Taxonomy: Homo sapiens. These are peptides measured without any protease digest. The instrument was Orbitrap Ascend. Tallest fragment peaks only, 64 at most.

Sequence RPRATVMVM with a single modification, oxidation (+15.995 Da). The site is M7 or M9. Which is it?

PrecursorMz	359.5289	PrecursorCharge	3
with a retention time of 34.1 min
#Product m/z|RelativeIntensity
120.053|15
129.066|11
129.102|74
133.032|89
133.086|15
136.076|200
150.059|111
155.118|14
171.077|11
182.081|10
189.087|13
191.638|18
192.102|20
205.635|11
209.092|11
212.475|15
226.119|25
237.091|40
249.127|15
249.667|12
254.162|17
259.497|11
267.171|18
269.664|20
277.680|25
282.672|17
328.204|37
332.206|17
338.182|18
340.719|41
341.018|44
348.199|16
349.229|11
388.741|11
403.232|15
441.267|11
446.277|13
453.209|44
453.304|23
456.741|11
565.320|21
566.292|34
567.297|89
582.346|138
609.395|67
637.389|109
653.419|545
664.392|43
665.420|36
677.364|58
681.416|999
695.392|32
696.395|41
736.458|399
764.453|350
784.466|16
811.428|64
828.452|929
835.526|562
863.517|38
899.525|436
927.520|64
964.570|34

The ions y1 at 150.059, b7 at 828.452 and b8 at 927.520 fit M7 and not M9. The peptide is RPRATVM(+15.99)VM; the site is M7.

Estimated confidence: 99%
Peak identities:
* 150.059 = y1
* 205.635 = b3^2
* 249.127 = y2
* 254.162 = b2
* 282.672 = b5-H2O^2
* 332.206 = b6-H2O^2
* 565.320 = b5-NH3
* 582.346 = b5
* 653.419 = a6
* 664.392 = b6-NH3
* 681.416 = b6
* 764.453 = b7-CH4SO
* 811.428 = b7-NH3
* 828.452 = b7
* 863.517 = b8-CH4SO
* 899.525 = a8
* 927.520 = b8